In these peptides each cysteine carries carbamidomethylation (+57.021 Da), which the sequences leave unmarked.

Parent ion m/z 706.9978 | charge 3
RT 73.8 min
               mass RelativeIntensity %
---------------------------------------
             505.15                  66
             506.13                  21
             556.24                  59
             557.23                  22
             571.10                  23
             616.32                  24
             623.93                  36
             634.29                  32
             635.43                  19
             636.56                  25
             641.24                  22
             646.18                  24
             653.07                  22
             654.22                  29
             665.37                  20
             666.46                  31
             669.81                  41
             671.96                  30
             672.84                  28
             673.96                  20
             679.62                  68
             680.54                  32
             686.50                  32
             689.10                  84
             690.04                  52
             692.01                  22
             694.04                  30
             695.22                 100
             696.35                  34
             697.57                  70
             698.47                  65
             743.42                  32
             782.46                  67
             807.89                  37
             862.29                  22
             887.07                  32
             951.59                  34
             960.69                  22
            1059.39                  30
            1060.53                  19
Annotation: 505.15 [y(5)]; 634.29 [y(6) +E]; 862.29 [y(8) +DL]; 654.22 [y(12)++]; 782.46 [y(14)++ +PC]; 960.69 [y(17)++ +NIE]; 556.24 [b(5)]; 743.42 [b(13)++]; 807.89 [b(14)++ +E]; 887.07 [b(16)++ +GT]; 616.32 [y(6)-H2O]; 506.13 [y(5) isotope]; 557.23 [b(5) isotope]
Likeliest peptide: AQNIEPCTLVMDLEGTDGR
Chance of being right: 90%
Mods: only the fixed ones | Molecular formula: C86H143N25O33S2 | Explained intensity: 31% | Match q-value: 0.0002 | Precursor neutral mass: 2117.972 Da | Order not shown by the fragments: A1-Q2, N3-E5, P6-C7, T8-M11, D12-L13, G15-T16, D17-R19

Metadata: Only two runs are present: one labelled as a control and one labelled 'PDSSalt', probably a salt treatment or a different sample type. Peptides were produced with trypsin as the protease. Fragmentation type: CID. Fragment masses are of low resolution, good to about 0.5 m/z.